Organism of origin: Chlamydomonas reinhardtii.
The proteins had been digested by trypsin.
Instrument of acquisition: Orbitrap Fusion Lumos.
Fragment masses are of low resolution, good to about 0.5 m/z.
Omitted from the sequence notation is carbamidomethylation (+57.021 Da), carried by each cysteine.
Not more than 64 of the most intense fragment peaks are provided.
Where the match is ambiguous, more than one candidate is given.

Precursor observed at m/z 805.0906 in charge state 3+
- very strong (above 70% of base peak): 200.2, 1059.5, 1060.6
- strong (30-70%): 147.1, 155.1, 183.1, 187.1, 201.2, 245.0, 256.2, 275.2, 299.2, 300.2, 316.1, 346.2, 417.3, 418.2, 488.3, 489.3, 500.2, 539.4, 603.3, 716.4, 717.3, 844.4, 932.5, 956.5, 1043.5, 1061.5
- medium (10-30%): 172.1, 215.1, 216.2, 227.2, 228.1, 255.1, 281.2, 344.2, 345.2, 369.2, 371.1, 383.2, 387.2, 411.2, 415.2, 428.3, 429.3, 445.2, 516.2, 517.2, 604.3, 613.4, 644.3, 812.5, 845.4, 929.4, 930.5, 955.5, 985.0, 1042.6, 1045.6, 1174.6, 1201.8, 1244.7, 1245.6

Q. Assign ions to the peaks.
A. 147.1 [y1], 275.2 [y3], 346.2 [y4], 417.3 [y5], 488.3 [y6], 603.3 [y7], 716.4 [y8], 844.4 [y9], 1059.5 [y11], 299.2 [b3], 929.4 [b9], 1042.6 [b10], 955.5 [y10-NH3], 183.1 [b2-NH3], 281.2 [b3-H2O], 172.1 [a2], 200.2 [b2 or y2-H2O]

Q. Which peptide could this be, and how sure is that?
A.
1) AKVDEAEADIKAISQQLDAAAGAK: 99%

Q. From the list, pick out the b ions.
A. b3, b9 and b10.

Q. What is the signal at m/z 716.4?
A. m/z: 716.4 | Ion: y8 | Description: the last 8 residues (LDAAAGAK), charge 1+

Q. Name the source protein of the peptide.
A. Plastid lipid-associated protein/fibrillin conserved domain-containing protein (CHLRE_07g325736v5, A0A2K3DJF7), residues 472 to 495.